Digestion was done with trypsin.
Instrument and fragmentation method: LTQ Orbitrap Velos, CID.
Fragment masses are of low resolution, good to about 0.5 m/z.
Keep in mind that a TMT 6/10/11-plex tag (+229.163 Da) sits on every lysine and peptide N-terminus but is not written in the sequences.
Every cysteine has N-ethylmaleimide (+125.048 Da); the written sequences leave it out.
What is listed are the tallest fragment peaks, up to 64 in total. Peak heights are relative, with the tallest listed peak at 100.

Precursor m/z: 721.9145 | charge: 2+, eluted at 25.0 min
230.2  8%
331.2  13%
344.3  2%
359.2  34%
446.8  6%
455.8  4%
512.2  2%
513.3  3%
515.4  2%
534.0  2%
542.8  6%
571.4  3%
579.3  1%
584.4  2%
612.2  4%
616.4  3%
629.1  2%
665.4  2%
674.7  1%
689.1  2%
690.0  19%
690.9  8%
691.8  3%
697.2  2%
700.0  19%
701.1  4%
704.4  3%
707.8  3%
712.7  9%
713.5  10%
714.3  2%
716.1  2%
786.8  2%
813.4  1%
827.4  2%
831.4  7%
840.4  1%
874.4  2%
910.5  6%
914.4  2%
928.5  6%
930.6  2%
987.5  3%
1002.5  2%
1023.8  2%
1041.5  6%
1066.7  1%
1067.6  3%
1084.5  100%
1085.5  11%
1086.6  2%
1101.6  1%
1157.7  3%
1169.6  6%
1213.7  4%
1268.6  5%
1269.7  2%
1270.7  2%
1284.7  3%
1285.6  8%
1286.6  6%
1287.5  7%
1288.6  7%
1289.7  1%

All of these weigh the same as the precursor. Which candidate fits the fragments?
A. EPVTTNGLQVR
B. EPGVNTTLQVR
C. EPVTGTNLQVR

B, peptide EPGVNTTLQVR. Count the b and y ions that match: 10 for A, 16 for B and 12 for C.

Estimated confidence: almost certain
Annotation: 1084.5 [y10], 359.2 [b1], 331.2 [a1], 1085.5 [y10 isotope], 712.7 [precursor-H2O++], 831.4 [y7], 542.8 [y10++], 928.5 [b7], 910.5 [b7-H2O], 1041.5 [b8], 1169.6 [b9], 1268.6 [b10], 612.2 [b4], 616.4 [y5], 987.5 [y9], 1067.6 [y10-NH3], 513.3 [b3], 584.4 [a4], 827.4 [b6], 930.6 [y8], 1269.7 [b10 isotope], 813.4 [y7-H2O]